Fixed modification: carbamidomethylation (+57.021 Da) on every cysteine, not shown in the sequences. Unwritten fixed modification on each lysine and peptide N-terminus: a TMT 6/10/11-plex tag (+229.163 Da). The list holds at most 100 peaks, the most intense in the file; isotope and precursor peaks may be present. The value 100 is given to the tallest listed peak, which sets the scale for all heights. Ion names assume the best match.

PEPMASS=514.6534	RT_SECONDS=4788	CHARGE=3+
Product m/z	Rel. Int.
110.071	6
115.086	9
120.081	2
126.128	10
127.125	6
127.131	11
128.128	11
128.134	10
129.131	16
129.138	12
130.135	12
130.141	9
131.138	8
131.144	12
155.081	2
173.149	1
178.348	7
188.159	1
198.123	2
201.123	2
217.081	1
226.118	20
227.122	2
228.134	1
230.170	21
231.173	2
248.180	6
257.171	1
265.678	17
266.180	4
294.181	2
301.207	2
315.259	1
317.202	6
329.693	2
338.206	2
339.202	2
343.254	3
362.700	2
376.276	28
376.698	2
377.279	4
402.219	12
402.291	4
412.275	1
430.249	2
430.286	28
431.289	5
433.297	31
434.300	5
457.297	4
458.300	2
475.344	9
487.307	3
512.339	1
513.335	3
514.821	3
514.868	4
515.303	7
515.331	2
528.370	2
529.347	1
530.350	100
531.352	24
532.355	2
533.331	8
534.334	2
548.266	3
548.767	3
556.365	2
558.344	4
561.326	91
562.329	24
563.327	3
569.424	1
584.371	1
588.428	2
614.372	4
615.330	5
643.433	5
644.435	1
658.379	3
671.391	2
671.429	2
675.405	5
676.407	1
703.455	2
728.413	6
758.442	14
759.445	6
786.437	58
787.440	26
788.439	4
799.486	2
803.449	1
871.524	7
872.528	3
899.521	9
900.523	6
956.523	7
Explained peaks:
| m/z | ion |
|---|---|
| 376.276 | y1 |
| 433.297 | y2 |
| 530.350 | y3 |
| 265.678 | y3^2 |
| 643.433 | y4 |
| 317.202 | b1 |
| 430.286 | b2 |
| 561.326 | b3 |
| 658.379 | b4 |
| 786.437 | b5 |
| 899.521 | b6 |
| 512.339 | y3-H2O |
| 412.275 | b2-H2O |
| 402.291 | a2 |
| 533.331 | a3 |
| 758.442 | a5 |
| 871.524 | a6 |
| 155.081 | internal PG |
| 198.123 | internal PQ-CO |
| 226.118 | internal PQ |
| 339.202 | internal PQI |
| 230.170 | intact tag |
| 126.128 | tag reporter |
| 127.125 | tag reporter |
| 127.131 | tag reporter |
| 128.128 | tag reporter |
| 128.134 | tag reporter |
| 129.131 | tag reporter |
| 129.138 | tag reporter |
| 130.135 | tag reporter |
| 130.141 | tag reporter |
| 131.138 | tag reporter |
| 131.144 | tag reporter |
| 227.122 | internal PQ+i |
| 231.173 | intact tag+i |
| 266.180 | y3^2+i |
| 377.279 | y1+i |
| 431.289 | b2+i |
| 434.300 | y2+i |
| 531.352 | y3+i |
| 532.355 | y3+2i |
| 534.334 | a3+i |
| 562.329 | b3+i |
| 563.327 | b3+2i |
| 644.435 | y4+i |
| 759.445 | a5+i |
| 787.440 | b5+i |
| 788.439 | b5+2i |
| 872.528 | a6+i |
| 900.523 | b6+i |
Best candidate: SLMPQIIPGK
Assignment confidence: 99%
Precursor mass error: -2.1 ppm; Intensity explained: 81%; Residues the ladder does not order: none

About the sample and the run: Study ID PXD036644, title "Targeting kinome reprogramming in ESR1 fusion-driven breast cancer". The study covers Homo sapiens and Mus musculus. Sample details: material: patient-derived xenograft tumor; clinical group: ER-positive breast cancer; fraction: 05. For digestion, trypsin was used. MS/MS on LTQ Orbitrap, fragmentation by HCD.